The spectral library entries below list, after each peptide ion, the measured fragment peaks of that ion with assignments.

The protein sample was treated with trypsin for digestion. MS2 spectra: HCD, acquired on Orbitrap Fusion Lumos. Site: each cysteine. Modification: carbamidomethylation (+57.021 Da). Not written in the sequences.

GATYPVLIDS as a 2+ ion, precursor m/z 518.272
116.034 6
116.071 7
120.081 9
129.066 12 b2
136.075 49 imm(Y)
161.056 6
169.133 30 internal-PV-CO
175.071 6
184.108 7
185.092 5
186.039 12
197.128 57 internal-PV
199.180 21 internal-LI-CO
201.123 8 internal-ID-CO
203.066 57 y2-H2O
212.103 35 b3-H2O
214.155 4
219.113 6
221.076 100 y2
227.175 20 internal-LI
229.118 31 internal-ID
230.113 38 b3
233.128 6 internal-YP-CO
237.123 19 internal-TY-CO
247.108 5 internal-TY-H2O
261.123 7 internal-YP
265.118 5 internal-TY
299.061 5
310.212 71 internal-PVL
316.150 9 y3-H2O
325.187 7
330.145 5
334.161 8 y3
342.201 12 internal-LID
347.171 22
360.191 10 internal-YPV
362.171 5 internal-TYP
365.181 8 a4
375.166 16 b4-H2O
393.177 7 b4
395.302 8
423.296 18 internal-PVLI
438.270 6
443.228 9
461.239 5 internal-TYPV
462.234 5 a5
472.221 5 b5-H2O
473.275 8 internal-YPVL
488.250 6
490.230 5 b5
521.307 14
538.322 25 internal-PVLID
541.239 11
556.313 8
571.285 18 b6-H2O
574.324 5
589.295 8 b6
634.390 5
643.364 9 y6
656.373 10
674.387 5 a7
684.369 28 b7-H2O
702.380 8 b7
709.435 9
Probability: 0.99